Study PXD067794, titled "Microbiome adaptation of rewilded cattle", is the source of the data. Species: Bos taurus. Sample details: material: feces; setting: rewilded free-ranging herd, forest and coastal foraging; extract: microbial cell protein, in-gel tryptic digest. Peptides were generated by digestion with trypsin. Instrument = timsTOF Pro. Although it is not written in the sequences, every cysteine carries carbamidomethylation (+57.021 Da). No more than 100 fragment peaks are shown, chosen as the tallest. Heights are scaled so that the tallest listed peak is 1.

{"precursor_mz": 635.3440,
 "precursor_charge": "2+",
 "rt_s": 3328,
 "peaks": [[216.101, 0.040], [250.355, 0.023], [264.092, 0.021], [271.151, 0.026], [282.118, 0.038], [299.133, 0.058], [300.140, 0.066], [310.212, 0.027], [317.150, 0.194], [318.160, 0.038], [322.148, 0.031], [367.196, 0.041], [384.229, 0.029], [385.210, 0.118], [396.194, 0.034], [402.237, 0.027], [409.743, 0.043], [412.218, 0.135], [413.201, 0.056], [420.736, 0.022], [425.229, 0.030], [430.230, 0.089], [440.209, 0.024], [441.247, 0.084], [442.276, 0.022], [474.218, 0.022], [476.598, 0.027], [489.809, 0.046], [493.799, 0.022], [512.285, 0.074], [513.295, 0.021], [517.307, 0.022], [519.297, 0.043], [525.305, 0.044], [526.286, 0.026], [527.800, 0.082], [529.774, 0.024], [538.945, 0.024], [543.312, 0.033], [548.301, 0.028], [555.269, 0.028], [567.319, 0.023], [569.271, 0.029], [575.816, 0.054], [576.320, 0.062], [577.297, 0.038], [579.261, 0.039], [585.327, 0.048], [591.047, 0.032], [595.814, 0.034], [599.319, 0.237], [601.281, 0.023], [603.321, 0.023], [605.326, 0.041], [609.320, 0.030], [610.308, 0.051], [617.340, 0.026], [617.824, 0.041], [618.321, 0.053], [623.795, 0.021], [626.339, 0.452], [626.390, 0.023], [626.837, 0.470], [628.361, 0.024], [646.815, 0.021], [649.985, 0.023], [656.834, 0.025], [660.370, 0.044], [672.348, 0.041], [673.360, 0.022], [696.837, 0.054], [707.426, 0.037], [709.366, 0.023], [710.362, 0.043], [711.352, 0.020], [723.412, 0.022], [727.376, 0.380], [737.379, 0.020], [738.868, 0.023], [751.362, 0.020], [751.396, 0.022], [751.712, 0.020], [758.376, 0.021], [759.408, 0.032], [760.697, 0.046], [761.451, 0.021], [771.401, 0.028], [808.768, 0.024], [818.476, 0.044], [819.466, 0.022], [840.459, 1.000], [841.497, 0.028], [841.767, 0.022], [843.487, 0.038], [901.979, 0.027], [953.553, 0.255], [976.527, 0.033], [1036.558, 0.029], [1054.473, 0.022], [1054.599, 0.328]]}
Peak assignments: 599.319 y6, 727.376 y8, 840.459 y9, 420.736 y9++, 953.553 y10, 317.150 b4, 430.230 b5, 543.312 b6, 575.816 b13++, 709.366 y8-H2O, 299.133 b4-H2O, 412.218 b5-H2O, 525.305 b6-H2O, 402.237 a5, 626.339 prec-H2O++, 626.837 prec-NH3++, 576.320 b13++ isotope
Possible peptides: {"ATSGLLGAHASAIT": "more likely than not, 70%"}